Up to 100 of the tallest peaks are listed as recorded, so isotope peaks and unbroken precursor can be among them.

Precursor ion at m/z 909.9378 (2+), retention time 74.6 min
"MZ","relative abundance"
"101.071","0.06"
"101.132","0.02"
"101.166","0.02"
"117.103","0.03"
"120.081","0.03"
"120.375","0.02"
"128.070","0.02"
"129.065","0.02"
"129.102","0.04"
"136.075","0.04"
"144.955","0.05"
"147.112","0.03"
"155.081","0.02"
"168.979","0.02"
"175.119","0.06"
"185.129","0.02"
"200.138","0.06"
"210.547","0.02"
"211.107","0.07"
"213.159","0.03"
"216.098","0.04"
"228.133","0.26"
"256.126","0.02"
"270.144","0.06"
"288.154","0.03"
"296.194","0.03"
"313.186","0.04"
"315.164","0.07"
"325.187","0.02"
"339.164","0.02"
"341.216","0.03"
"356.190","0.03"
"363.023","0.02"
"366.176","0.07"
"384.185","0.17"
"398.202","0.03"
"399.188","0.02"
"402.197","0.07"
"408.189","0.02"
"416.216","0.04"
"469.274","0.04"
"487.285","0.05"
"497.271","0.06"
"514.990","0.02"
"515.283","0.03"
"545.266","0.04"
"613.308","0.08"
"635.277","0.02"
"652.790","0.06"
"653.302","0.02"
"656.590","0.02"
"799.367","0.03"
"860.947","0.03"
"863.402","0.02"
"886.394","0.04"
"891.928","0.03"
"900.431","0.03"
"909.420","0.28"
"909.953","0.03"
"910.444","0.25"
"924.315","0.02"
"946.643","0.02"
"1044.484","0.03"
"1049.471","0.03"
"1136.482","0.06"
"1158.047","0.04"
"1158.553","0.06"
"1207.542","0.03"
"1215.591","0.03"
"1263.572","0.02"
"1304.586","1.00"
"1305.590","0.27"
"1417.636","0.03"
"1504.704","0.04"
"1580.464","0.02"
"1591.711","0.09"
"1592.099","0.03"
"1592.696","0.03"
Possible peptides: {"VQSSIPASYSADYFQR": "99%"}
Modified residues: none; Calculated mass: 1817.8584 Da; Matched intensity: 61%; Backbone bonds with an ion: 11 of 15; Neutral mass: 1817.861 Da; Order not fixed by the main ion series: V1-Q2, A11-D12, Y13-Q15
Matched peaks: 175.119 -> y1; 613.308 -> y4; 799.367 -> y6; 886.394 -> y7; 1049.471 -> y8; 1136.482 -> y9; 1207.542 -> y10; 1304.586 -> y11; 652.790 -> y11 2+; 1504.704 -> y13; 1591.711 -> y14; 228.133 -> b2; 315.164 -> b3; 402.197 -> b4; 515.283 -> b5; 211.107 -> b2-NH3; 384.185 -> b4-H2O; 497.271 -> b5-H2O; 200.138 -> a2; 487.285 -> a5; 216.098 -> internal QS; 256.126 -> internal PAS; 270.144 -> internal SSI-H2O; 288.154 -> internal SSI; 416.216 -> internal QSSI; 101.071 -> imm(Q); 120.081 -> imm(F); 136.075 -> imm(Y); 1305.590 -> y11 13C

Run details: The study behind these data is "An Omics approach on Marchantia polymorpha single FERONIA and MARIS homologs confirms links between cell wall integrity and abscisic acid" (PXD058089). In terms of species, the sample is from Marchantia polymorpha. Experimental condition: run type: fraction series; material: thallus with rhizoids; pooled conditions: Tak-1, Tak-2, Mpfer-1, Mpmri-1; extract: strong cation exchange fractionation; fraction: SCX fraction 6. Peptides were produced with trypsin as the protease. Spectra were recorded on Q Exactive Plus using HCD fragmentation.